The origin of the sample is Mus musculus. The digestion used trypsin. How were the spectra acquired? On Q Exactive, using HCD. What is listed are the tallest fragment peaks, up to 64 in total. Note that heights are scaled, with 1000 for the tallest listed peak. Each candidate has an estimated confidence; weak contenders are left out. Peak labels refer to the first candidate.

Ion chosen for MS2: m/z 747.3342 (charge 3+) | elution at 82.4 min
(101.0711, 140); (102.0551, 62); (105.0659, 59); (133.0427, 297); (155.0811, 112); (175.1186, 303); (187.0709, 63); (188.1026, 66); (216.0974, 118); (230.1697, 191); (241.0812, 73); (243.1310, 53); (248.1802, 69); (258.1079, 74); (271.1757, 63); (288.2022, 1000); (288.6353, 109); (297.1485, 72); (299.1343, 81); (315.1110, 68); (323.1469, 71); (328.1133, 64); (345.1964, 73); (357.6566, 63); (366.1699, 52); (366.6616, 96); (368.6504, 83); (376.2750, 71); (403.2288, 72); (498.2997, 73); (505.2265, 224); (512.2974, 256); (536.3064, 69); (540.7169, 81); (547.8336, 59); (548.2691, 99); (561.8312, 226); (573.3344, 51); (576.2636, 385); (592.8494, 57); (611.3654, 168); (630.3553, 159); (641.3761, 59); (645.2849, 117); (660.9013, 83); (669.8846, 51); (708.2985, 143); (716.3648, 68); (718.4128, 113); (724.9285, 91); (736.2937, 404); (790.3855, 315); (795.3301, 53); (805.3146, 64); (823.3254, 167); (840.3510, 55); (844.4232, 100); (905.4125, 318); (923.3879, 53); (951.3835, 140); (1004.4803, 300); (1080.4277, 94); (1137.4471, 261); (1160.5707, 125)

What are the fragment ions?
175.1186 [y1 +R] | 288.2022 [y2 +L] | 403.2288 [y3 +D] | 573.3344 [y5 +GI] | 630.3553 [y6 +G] | 790.3855 [y7 +C[+57.0215]] | 905.4125 [y8 +D] | 1004.4803 [y9 +V] | 1160.5707 [y11 +GV] | 345.1964 [b1 +[+229.1629]-D] | 505.2265 [b2 +C[+57.0215]] | 576.2636 [b3 +A] | 736.2937 [b4 +C[+57.0215]] | 823.3254 [b5 +S] | 951.3835 [b6 +Q] | 1080.4277 [b7 +E] | 1137.4471 [b8 +G] | 271.1757 [y2-NH3] | 498.2997 [y4-H2O] | 805.3146 [b5-H2O] | 548.2691 [a3] | 708.2985 [a4] | 795.3301 [a5] | 923.3879 [a6] | 187.0709 [internal EG] | 188.1026 [internal SQ-CO] | 216.0974 [internal SQ] | 258.1079 [internal QE] | 101.0711 [imm(Q)] | 102.0551 [imm(E)] | 133.0427 [imm(C(cam))] | 230.1697 [tag ion]

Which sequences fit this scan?
[+229.1629]-DC[+57.0215]AC[+57.0215]SQEGVVDC[+57.0215]GGIDLR, confident